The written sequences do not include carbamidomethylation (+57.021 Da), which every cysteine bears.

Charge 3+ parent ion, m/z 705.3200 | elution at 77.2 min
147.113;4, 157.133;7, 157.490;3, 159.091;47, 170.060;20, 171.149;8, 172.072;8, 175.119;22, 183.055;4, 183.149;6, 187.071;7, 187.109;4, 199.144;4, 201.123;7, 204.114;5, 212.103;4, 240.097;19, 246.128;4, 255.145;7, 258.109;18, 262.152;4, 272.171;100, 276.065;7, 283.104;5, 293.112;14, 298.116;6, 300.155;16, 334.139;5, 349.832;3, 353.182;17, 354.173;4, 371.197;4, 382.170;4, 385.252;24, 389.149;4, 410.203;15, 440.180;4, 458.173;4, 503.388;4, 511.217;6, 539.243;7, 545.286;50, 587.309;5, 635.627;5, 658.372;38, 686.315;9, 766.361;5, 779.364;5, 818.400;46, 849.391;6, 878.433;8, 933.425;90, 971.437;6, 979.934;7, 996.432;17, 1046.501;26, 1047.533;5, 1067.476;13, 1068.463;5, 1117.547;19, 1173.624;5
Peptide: EQLGEFYEALDCLCIPR via the M+1 peak (probable)
Monoisotopic mass: 2111.9656 Da
Bond coverage: 11 of 16
Taxon: Homo sapiens
Residues the ladder does not order: E1-Q2, G4-E8
Interpreted peaks: 175.119 y1 | 272.171 y2 | 385.252 y3 | 545.286 y4 | 658.372 y5 | 818.400 y6 | 933.425 y7 | 1046.501 y8 | 1117.547 y9 | 258.109 b2 | 371.197 b3 | 996.432 b8 | 1067.476 b9 | 255.145 y2-NH3 | 240.097 b2-H2O | 353.182 b3-H2O | 410.203 b4-H2O | 539.243 b5-H2O | 686.315 b6-H2O | 187.071 internal GE | 276.065 internal DC | 293.112 internal YE | 300.155 internal LGE | 334.139 internal GEF | 389.149 internal LDC | 440.180 internal EFY | 511.217 internal FYEA

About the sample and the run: The analysed material came from Homo sapiens. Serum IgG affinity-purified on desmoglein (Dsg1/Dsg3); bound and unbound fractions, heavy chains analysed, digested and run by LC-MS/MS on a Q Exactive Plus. Recorded for this sample: material: serum antibodies; extract: desmoglein affinity-purified (bound) fraction; method: LC-MS/MS, Q Exactive Plus. For digestion, trypsin was used. Fragmentation used: HCD.